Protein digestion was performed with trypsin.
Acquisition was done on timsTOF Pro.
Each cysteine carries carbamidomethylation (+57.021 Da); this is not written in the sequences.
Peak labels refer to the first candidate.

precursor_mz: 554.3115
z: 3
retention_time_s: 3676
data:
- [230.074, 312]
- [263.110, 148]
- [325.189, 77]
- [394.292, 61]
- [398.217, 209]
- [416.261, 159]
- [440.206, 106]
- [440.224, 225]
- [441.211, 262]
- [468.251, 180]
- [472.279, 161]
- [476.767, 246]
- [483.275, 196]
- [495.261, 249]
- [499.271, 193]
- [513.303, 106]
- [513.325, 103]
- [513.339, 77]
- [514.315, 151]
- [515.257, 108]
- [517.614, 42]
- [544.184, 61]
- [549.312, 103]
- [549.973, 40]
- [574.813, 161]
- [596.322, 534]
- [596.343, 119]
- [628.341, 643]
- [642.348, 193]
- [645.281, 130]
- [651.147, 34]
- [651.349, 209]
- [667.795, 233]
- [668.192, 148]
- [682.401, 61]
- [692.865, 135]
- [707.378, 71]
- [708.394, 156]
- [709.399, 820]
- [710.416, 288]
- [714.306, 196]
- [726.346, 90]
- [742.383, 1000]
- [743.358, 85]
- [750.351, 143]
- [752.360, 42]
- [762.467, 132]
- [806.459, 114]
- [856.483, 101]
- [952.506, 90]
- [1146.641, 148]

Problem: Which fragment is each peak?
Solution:
325.19  internal PIN
416.26  y3
468.25  y8-NH3(2+)
476.77  y8(2+)
499.27  b4
574.81  b10(2+)
596.32  b5
628.34  y5
709.40  b6
742.38  y6
806.46  b7
952.51  y8

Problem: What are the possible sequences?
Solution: VVYHPLPINDPLQR, almost certain, 99%

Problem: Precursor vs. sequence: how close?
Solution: Taking 554.3105 as the calculated m/z, the error equals +1.8 ppm.

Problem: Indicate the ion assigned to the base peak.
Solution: You are looking at y6 at m/z 742.383, which corresponds to the last 6 residues (NDPLQR), charge 1+.